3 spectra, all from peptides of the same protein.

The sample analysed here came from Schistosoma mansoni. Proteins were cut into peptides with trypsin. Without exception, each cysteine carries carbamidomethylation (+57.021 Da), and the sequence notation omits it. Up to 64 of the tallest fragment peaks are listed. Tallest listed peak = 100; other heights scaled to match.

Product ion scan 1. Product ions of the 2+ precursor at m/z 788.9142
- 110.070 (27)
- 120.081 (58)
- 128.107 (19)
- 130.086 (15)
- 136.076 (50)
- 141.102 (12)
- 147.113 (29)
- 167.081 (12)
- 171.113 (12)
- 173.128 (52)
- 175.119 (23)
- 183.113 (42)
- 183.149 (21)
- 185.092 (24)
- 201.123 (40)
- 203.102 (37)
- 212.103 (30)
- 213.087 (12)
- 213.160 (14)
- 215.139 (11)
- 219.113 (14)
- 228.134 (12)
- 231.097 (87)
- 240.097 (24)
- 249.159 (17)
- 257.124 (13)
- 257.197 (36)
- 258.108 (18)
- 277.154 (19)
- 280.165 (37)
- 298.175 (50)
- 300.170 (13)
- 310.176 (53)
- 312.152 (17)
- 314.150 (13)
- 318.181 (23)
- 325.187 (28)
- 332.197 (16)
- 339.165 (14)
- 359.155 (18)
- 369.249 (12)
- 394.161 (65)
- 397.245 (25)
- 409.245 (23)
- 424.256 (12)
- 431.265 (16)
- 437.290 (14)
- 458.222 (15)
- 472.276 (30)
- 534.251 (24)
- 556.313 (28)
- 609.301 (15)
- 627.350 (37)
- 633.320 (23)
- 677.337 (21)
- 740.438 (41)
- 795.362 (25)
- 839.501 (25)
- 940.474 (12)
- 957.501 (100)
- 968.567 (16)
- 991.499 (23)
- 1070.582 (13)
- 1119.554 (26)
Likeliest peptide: TEYLLPNIVNSDAK
How sure: 99%
Peak identities:
  130.086 y1-NH3
  136.076 imm(Y)
  147.113 y1
  201.123 y2-NH3
  203.102 a2
  213.087 b2-H2O
  231.097 b2
  325.187 int LPN
  394.161 b3
  424.256 int PNIV
  534.251 y5
  633.320 y6
  940.474 y9-NH3
  957.501 y9
  1070.582 y10

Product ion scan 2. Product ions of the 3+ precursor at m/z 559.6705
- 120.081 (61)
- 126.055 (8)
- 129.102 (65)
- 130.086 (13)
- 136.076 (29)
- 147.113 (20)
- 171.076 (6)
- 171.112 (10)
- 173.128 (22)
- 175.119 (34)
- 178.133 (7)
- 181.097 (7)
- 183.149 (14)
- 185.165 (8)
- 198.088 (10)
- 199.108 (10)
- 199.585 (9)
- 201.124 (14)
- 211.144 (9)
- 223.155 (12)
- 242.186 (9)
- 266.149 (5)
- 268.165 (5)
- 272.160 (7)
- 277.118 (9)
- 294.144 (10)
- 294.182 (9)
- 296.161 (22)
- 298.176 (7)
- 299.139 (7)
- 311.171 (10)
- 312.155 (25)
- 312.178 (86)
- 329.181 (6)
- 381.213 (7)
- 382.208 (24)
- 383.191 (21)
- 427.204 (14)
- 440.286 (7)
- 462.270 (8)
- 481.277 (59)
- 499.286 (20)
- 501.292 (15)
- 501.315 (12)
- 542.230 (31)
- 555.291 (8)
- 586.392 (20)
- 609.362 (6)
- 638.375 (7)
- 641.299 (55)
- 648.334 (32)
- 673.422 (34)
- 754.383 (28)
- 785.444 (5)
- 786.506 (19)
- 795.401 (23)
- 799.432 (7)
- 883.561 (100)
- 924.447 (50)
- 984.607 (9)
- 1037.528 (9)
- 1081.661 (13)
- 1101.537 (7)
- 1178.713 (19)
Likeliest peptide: QSIAVPPTPLSPTLKK
How sure: 99%
Peak identities:
  129.102 y1-H2O
  130.086 y1-NH3
  147.113 y1
  198.088 b2-H2O
  268.165 int AVP
  272.160 int SIA
  294.182 int VPP
  296.161 int PPT
  298.176 int PLS
  311.171 b3-H2O
  312.155 b3-NH3
  329.181 b3
  382.208 b4-H2O
  383.191 b4-NH3
  440.286 int PTLK
  481.277 b5-H2O
  499.286 b5
  586.392 y5
  609.362 int PLSPTL
  673.422 y6
  786.506 y7
  883.561 y8
  984.607 y9
  1081.661 y10
  1178.713 y11
Probable co-eluting peptide: HLYYSNDFHINVR [z=3] - y1 175.119, y4 501.315, y5 638.375, y6 785.444, y9 1101.537

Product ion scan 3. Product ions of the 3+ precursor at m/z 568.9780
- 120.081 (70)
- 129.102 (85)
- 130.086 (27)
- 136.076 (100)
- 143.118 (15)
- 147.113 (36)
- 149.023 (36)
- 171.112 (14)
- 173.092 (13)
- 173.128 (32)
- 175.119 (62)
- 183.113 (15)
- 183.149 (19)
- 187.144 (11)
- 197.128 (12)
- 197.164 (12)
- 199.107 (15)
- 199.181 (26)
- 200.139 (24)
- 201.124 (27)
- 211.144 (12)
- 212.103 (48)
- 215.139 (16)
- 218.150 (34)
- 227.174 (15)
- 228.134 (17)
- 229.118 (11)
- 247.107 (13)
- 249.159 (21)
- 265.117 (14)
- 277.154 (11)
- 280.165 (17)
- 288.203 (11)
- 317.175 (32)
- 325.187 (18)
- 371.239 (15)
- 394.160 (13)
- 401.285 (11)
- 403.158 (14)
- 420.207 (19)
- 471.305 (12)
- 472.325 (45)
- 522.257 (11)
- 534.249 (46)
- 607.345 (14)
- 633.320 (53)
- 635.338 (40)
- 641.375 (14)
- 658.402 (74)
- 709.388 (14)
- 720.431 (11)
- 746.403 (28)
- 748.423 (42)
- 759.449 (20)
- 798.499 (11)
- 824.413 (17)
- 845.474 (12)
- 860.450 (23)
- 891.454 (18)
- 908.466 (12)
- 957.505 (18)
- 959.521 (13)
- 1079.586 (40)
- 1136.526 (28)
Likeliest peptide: KTEYLLPNIVNSDAK
How sure: 99%
Peak identities:
  129.102 y1-H2O
  130.086 y1-NH3
  136.076 imm(Y)
  147.113 y1
  200.139 y2-H2O
  201.124 y2-NH3
  218.150 y2
  325.187 int LPN
  394.160 int TEY
  420.207 y4
  522.257 b4
  534.249 y5
  607.345 a5
  633.320 y6
  635.338 b5
  720.431 a6
  746.403 y7
  748.423 b6
  845.474 b7
  860.450 y8
  957.505 y9
  959.521 b8

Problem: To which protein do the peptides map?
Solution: Uncharacterized protein (A0A5K4FAK2).

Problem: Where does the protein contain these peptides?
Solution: KTEYLLPNIVNSDAK (85-99), TEYLLPNIVNSDAK (86-99), QSIAVPPTPLSPTLKK (100-115).

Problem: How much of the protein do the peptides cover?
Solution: Residues covered: 31; residues in the protein: 305; coverage: 10%.